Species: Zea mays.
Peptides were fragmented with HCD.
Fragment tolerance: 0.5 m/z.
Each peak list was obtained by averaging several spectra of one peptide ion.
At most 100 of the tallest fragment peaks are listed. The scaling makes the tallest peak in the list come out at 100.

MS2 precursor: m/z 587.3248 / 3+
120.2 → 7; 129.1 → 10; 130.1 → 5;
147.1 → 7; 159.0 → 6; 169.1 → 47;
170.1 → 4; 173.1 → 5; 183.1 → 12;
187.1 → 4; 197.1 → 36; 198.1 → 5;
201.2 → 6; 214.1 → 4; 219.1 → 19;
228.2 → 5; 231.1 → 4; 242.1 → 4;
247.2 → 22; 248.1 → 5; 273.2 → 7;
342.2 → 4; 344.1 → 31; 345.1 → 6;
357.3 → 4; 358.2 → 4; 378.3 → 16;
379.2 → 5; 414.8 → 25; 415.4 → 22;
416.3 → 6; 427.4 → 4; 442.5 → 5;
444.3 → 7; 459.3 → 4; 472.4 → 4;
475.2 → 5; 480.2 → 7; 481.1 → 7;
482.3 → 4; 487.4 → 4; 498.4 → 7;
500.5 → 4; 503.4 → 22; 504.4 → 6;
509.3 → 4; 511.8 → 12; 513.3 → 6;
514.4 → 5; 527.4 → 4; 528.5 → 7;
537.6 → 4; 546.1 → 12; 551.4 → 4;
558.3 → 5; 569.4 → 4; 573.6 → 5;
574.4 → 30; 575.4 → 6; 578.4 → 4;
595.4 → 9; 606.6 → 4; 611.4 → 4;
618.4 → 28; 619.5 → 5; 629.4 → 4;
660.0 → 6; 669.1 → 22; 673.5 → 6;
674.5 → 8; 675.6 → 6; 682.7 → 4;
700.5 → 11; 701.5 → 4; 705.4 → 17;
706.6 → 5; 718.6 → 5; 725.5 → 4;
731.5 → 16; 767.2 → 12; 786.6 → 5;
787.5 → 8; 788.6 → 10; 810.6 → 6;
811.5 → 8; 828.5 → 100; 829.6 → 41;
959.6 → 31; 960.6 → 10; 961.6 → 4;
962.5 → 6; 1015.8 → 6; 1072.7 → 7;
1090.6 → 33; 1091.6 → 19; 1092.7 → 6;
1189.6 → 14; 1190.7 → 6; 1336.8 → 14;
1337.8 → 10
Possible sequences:
  AGVPVFVMMPLDTVRK	secure
Modified residues: none | Intensity explained: 46% | Residues the ladder does not order: A1-G2, T13-R15
Fragment annotation:
120.2,imm. F
129.1,b2
147.1,y1
228.2,b3
414.8,y7++
503.4,y4
504.4,y4 M+1
511.8,y13+++
546.1,y9++
595.4,y10++
618.4,y5
619.5,y5 M+1
629.4,b12++
669.1,y11++
718.6,y12++
731.5,y6
767.2,y13++
811.5,y7-NH3
828.5,y7
829.6,y7 M+1
959.6,y8
960.6,y8 M+1
1090.6,y9
1091.6,y9 M+1
1189.6,y10
1190.7,y10 M+1
1336.8,y11
1337.8,y11 M+1